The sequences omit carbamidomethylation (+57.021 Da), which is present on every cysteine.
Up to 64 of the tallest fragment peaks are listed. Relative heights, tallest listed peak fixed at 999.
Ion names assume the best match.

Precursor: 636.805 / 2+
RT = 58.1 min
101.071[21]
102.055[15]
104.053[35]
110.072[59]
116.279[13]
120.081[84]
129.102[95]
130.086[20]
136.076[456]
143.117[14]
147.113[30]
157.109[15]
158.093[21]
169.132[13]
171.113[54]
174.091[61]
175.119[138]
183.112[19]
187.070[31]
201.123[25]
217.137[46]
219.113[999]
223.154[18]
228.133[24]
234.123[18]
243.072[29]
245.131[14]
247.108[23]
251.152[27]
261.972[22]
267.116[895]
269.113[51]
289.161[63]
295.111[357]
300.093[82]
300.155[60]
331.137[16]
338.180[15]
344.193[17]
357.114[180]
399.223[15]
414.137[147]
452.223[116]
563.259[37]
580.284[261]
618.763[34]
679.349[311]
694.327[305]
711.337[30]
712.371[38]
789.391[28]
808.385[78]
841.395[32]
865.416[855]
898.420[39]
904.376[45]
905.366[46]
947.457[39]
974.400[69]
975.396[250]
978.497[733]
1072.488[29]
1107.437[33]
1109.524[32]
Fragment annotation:
mz,ion
101.071,imm(Q)
102.055,imm(E)
104.053,imm(M)
136.076,imm(Y)
143.117,LG-CO internal
157.109,y1-H2O
158.093,y1-NH3
171.113,LG internal
175.119,y1
187.070,GE internal
217.137,ML-CO internal
228.133,VQ internal
245.131,ML internal
267.116,a2
289.161,y3
295.111,b2
300.155,LGE internal
399.223,LGEV internal
452.223,y4
563.259,y5-NH3
580.284,y5
679.349,y6
808.385,y7
865.416,y8
978.497,y9
1109.524,y10
Candidate: YMLGEVQYGGR (50%); alternatively YMIGEVQYGGR (50%)
I/L variants: identical fragment masses.
Measured neutral mass: 1271.595 Da

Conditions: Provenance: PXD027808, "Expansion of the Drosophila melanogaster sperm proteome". The sample was sourced from Drosophila melanogaster. Recorded for this sample: strain: w1118; material: sperm from seminal vesicles; time: 7 days old; medium: cornmeal medium. Protease for the digest: trypsin. MS instrument: Q Exactive.